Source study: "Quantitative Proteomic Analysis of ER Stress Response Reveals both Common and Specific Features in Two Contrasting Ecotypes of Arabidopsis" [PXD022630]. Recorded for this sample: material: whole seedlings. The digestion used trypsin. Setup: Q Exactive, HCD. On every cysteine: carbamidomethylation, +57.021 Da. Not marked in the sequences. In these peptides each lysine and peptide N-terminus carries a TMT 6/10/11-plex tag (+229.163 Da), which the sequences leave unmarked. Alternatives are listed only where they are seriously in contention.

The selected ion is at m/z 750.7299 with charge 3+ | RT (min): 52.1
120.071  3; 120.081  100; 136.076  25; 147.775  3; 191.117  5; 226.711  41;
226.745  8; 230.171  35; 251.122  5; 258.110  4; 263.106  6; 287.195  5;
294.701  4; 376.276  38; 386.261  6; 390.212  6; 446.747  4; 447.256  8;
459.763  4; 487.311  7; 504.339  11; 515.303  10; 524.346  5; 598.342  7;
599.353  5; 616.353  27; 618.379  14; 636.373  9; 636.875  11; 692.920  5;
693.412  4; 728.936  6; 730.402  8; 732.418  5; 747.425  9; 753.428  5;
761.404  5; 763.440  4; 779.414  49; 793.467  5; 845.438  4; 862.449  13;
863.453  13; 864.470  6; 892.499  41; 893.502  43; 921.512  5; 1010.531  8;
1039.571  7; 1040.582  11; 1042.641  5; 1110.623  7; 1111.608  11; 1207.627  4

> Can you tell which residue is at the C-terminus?
Lysine, K.

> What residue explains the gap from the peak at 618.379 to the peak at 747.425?
A gap of 129.046 fits glutamate (E), residue mass 129.043.

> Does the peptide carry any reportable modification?
The answer is no.

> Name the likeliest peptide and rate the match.
1) GVETYLFAMFDENQK [0.99]

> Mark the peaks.
120.081 [F immonium], 136.076 [Y immonium], 230.171 [whole tag], 263.106 [FD internal], 287.195 [b(1)], 376.276 [y(1)], 386.261 [b(2)], 487.311 [a(3)], 504.339 [y(2)], 515.303 [b(3)], 598.342 [b(4)-H2O], 599.353 [b(4)-H2O isotope], 616.353 [b(4)], 618.379 [y(3)], 730.402 [y(4)-NH3], 747.425 [y(4)], 761.404 [b(5)-H2O], 779.414 [b(5)], 862.449 [y(5)], 863.453 [y(5) isotope], 864.470 [y(5) 2nd isotope], 892.499 [b(6)], 893.502 [b(6) isotope], 1039.571 [b(7)]